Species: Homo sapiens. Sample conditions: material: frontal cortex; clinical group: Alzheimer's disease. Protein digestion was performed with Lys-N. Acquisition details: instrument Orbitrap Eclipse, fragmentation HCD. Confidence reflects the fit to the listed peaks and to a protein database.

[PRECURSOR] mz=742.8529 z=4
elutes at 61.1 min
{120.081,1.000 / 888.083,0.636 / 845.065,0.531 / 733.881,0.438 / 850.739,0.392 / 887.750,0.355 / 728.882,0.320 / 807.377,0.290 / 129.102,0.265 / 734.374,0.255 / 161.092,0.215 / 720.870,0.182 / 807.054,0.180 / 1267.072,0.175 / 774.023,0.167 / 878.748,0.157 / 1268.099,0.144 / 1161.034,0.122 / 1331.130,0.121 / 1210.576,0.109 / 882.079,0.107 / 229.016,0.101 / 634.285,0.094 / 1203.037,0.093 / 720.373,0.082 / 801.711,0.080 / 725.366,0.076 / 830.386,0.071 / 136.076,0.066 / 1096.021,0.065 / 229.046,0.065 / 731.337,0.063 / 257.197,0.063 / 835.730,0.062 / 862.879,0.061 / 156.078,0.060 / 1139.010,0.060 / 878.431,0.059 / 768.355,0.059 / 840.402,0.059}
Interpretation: KKFEEFQTDMAAHEERVNEVNQFAA
Reliability: 90%
Theoretical neutral mass: 2967.3821 Da | Mass error: +0.1 ppm | Cleavages seen: 8 of 24 | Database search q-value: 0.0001 | Taxon: Homo sapiens | Precursor neutral mass: 2967.382 Da
Peaks accounted for: imm F = 120.081, b22^3+i = 888.083, b21^3 = 845.065, b22^3 = 887.750, y14^2 = 807.377, b2^2 = 129.102, y2 = 161.092, b20^3 = 807.054, b21^2 = 1267.072, b19^3 = 774.023, b22^2 = 1331.130, b10-17^2 = 634.285, b18^2 = 1096.021, b2 = 257.197